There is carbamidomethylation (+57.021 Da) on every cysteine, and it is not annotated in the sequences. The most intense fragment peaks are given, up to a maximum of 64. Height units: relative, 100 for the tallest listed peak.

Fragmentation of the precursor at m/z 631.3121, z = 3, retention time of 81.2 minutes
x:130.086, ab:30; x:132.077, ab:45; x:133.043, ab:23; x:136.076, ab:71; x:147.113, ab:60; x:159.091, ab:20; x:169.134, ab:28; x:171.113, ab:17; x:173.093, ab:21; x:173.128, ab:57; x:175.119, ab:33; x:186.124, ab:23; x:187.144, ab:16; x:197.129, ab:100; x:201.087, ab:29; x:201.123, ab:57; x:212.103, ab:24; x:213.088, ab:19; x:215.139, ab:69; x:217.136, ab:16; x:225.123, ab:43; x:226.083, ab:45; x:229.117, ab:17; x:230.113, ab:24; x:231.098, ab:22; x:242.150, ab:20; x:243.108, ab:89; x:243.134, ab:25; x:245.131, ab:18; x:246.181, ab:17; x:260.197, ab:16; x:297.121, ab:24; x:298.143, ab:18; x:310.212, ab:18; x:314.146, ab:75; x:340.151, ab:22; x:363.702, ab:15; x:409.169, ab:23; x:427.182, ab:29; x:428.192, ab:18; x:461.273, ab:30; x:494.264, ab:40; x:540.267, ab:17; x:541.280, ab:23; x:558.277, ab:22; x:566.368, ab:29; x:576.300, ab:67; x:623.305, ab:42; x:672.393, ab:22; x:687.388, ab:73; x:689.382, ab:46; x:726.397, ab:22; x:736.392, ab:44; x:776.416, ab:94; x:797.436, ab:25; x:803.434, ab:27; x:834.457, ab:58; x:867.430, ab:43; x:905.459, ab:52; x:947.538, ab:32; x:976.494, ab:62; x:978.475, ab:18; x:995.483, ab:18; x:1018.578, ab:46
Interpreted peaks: {"147.113": "y1 +K", "246.181": "y2 +V", "461.273": "y4 +NT", "576.300": "y5 +D", "689.382": "y6 +L", "776.416": "y7 +S", "905.459": "y8 +E", "976.494": "y9 +A", "243.134": "b2 +EL", "558.277": "b5 +DSL", "130.086": "y1-17", "225.123": "b2-18", "340.151": "b3-18", "427.182": "b4-18", "540.267": "b5-18", "215.139": "a2"}
Peptide: ELDSLQTEAESLDNTVK, very strong
Modifications: none
Monoisotopic mass: 1890.9058 Da
Mass error: +4.6 ppm
From protein: Laminin subunit beta-1 (LAMB1, P07942)
Organism: Homo sapiens
Observed mass: 1890.914 Da

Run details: The sample derives from Homo sapiens. Protease for the digest: trypsin. Recorded with HCD fragmentation (instrument: Q Exactive Plus).